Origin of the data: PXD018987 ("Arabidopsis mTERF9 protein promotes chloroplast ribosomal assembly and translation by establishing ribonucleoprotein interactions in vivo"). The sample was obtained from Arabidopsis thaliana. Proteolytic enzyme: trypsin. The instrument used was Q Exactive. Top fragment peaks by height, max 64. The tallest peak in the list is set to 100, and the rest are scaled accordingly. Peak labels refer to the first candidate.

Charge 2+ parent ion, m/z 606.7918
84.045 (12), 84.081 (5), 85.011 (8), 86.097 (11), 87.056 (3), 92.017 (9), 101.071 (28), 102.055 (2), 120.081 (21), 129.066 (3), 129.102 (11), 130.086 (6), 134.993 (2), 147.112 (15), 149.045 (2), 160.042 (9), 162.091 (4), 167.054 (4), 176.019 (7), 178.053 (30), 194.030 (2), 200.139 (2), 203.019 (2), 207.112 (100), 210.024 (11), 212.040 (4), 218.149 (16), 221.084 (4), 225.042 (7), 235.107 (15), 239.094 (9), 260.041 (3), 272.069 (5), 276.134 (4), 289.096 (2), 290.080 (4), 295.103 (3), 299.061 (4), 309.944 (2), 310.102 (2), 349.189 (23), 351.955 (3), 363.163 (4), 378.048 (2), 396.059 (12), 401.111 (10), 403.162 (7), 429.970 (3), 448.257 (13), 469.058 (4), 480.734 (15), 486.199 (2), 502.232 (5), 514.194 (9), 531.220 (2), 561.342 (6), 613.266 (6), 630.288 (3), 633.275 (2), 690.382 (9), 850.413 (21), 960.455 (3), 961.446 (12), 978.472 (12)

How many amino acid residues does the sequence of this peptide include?
The peptide is 10 residues long.

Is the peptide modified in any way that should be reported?
Yes. Reportable: carbamidomethylation on C4.

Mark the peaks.
imm. E-H2O 84.045
imm. K-NH3 84.081
imm. L/I 86.097
imm. Q 101.071
imm. E 102.055
imm. F 120.081
y1-H2O 129.102
y1-NH3 130.086
y1 147.112
y2-H2O 200.139
a2 207.112
y2 218.149
b2 235.107
C(cam)E-H2O internal 272.069
FQ internal 276.134
QC(cam) internal 289.096
C(cam)E internal 290.080
y3 349.189
b3 363.163
C(cam)EL internal 403.162
y4 448.257
y8-H2O 2+ 480.734
C(cam)ELV internal 502.232
QC(cam)EL internal 531.220
y5 561.342
y6 690.382
y7 850.413
y8-H2O 960.455
y8-NH3 961.446
y8 978.472

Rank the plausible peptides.
1. SFQC(cam)ELVMAK (99%)

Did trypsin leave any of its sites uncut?
None were missed.

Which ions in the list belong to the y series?
y1, y2, y3, y4, y5, y6, y7 and y8.

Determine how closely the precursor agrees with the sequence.
Expected m/z 606.7912; deviation +1.0 ppm.

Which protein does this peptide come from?
Ribulose bisphosphate carboxylase/oxygenase activase, chloroplastic (RCA, P10896), residues 172 to 181 (other genes whose proteins hold it: 1).